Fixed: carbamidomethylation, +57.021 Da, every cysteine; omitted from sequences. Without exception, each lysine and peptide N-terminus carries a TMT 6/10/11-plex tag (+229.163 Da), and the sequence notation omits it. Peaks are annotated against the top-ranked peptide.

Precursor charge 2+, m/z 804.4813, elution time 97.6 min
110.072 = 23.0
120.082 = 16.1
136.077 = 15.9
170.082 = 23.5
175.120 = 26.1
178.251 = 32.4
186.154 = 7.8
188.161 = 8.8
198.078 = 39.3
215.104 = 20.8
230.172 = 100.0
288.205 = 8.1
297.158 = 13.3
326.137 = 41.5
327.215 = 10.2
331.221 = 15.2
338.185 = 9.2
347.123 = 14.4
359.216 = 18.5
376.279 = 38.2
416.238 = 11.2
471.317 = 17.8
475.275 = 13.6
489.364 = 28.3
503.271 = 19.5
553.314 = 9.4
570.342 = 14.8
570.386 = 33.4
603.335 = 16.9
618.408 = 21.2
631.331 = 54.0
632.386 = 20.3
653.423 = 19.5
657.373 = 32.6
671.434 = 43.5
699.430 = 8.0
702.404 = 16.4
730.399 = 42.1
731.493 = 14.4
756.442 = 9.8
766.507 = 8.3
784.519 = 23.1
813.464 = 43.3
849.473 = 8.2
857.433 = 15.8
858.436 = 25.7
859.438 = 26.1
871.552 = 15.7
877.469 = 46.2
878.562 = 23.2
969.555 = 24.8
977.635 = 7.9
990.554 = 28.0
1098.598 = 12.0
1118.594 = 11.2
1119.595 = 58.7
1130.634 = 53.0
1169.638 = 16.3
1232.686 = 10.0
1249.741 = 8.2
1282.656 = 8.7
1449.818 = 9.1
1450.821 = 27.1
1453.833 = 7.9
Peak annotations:
376.279: y1
489.364: y2
618.408: y3
731.493: y4
878.562: y5
977.635: y6
1249.741: y9
359.216: b1
416.238: b2
503.271: b3
631.331: b4
730.399: b5
877.469: b6
990.554: b7
1119.595: b8
1232.686: b9
331.221: a1
475.275: a3
603.335: a4
702.404: a5
849.473: a6
120.082: F immonium
230.172: whole tag
Match: EGSQVFLELK
Estimated confidence: secure
Competing matches: none
Formula: C68[13C]8H124N14[15N]2O21 | Precursor error: +9.0 ppm | Bonds covered: 9 of 9 | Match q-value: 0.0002 | Protein match: Arylsulfotransferase (Dhaf_0171, B8FZF6) | Precursor neutral mass: 1606.948 Da | Residues whose order the peaks leave open: none

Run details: The sample material stems from Desulfitobacterium hafniense DCB-2. The sample: strain: DCB-2; material: cells; extract: OFF-Gel peptide fraction; fraction: 02. Digestion: trypsin. Spectra from Orbitrap Fusion Lumos, fragmentation method HCD.